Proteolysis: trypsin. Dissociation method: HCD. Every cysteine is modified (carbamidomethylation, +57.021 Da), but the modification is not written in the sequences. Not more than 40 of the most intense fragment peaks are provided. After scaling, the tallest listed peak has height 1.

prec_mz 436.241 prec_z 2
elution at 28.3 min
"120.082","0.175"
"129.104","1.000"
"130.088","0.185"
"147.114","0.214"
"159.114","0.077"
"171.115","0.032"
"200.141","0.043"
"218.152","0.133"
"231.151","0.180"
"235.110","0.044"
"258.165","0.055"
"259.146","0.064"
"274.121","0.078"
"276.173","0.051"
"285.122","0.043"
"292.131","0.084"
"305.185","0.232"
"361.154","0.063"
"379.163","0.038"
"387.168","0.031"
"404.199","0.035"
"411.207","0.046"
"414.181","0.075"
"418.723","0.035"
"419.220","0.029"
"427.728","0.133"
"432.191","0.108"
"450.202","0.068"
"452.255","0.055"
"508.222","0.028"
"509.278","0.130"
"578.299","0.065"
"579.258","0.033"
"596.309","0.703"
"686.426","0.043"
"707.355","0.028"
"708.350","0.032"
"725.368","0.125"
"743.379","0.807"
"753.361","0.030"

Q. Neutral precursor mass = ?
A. In daltons, 870.467, from (m/z − 1.00728) × 2.

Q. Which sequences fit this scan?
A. KFSGFSAK
Probability correct: 99%
Alternative assignments: none

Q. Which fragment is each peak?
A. y1 at 147.11 | y2 at 218.15 | y3 at 305.19 | y4 at 452.26 | y5 at 509.28 | y6 at 596.31 | y7 at 743.38 | b2 at 276.17 | b7 at 725.37 | y1-H2O at 129.10 | y1-NH3 at 130.09 | y2-H2O at 200.14 | y6-H2O at 578.30 | b2-H2O at 258.17 | b2-NH3 at 259.15 | b7-H2O at 707.36 | precursor-NH3++ at 427.73 | int. FS at 235.11 | int. FSG-H2O at 274.12 | int. FSG at 292.13 | int. SGFS at 379.16 | imm(F) at 120.08

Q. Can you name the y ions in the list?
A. y1, y2, y3, y4, y5, y6 and y7.

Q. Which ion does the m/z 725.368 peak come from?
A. For m/z 725.368, the assignment is b7: the first 7 residues (KFSGFSA), charge 1+.

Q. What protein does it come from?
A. DNA ligase 3 (LIG3, P49916), residues 225 to 232.

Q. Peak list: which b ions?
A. b2 and b7.